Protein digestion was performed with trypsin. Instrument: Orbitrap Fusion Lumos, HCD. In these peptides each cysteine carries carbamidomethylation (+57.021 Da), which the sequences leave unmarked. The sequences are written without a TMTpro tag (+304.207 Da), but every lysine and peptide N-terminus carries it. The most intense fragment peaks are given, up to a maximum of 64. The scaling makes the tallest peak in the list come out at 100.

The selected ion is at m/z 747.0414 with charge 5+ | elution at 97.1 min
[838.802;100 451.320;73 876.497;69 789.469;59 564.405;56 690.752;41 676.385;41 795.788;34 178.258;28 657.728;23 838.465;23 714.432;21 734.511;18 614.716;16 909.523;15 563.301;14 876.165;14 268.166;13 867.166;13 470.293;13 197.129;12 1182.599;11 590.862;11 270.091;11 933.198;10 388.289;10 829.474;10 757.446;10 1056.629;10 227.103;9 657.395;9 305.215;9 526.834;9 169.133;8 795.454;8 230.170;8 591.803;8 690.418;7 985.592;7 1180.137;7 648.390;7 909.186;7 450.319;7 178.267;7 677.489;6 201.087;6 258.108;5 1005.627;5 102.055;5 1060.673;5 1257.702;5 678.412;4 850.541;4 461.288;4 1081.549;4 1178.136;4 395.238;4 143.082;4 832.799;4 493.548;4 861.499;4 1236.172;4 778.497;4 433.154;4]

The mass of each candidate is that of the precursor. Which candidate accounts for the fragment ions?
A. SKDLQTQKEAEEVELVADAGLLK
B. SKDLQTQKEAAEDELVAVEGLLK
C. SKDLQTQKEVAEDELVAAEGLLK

It is C, SKDLQTQKEVAEDELVAAEGLLK.

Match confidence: 99%
Explained peaks: immonium E at 102.055, internal AA at 143.082, internal AE at 201.087, internal AEG at 258.108, intact tag at 305.215, y1+ at 451.320, b3-H2O++ at 461.288, b3++ at 470.293, b4++ at 526.834, y2+ at 564.405, b5++ at 590.862, b8+++ at 614.716, b9+++ at 657.728, y3+ at 677.489, b10+++ at 690.752, b11+++ at 714.432, y4+ at 734.511, b12+++ at 757.446, b13+++ at 795.788, b14+++ at 838.802, b15+++ at 876.497, b16+++ at 909.523, b17+++ at 933.198, y7+ at 1005.627, b14++ at 1257.702